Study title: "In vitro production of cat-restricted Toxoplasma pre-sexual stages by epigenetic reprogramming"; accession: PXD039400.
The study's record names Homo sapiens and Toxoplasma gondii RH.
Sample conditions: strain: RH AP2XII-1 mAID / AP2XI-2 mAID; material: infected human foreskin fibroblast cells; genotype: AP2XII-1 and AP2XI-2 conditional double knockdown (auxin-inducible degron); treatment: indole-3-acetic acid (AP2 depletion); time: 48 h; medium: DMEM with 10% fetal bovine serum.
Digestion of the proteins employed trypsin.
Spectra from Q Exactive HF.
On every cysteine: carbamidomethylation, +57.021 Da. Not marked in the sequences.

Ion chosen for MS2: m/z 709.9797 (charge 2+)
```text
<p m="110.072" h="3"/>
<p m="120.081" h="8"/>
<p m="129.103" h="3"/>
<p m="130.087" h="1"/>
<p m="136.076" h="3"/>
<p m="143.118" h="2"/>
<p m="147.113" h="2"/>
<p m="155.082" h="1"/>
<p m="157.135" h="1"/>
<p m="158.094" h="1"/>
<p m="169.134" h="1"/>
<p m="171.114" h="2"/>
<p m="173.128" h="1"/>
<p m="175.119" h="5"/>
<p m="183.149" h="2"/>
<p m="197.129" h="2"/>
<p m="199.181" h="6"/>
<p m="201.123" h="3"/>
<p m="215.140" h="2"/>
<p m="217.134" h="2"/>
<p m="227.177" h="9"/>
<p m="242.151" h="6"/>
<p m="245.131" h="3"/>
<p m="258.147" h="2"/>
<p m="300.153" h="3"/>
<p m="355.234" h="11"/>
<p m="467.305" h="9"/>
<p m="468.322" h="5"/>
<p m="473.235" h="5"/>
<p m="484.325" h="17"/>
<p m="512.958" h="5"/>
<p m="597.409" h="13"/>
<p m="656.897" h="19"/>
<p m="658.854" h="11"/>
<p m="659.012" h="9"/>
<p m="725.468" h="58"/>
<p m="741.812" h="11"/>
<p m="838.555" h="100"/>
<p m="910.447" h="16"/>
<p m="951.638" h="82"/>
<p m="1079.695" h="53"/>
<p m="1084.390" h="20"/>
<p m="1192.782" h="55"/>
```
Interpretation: LLLQLLQLPVIR
Confidence: 99%
Modifications: none; Molecular formula: C68H123N17O15; Calculated monoisotopic mass: 1417.9385 Da; Mass error: +4.5 ppm; Order not fixed by the main ion series: P9-I11
Interpreted peaks: 838.555 (y7), 951.638 (y8), 725.468 (y6), 1192.782 (y10), 1079.695 (y9), 484.325 (y4), 597.409 (y5), 355.234 (internal LLQ), 467.305 (y4-NH3), 227.177 (b2), 199.181 (a2), 242.151 (internal LQ), 175.119 (y1), 468.322 (b4), 197.129 (internal PV), 169.134 (internal PV-CO), 158.094 (y1-NH3)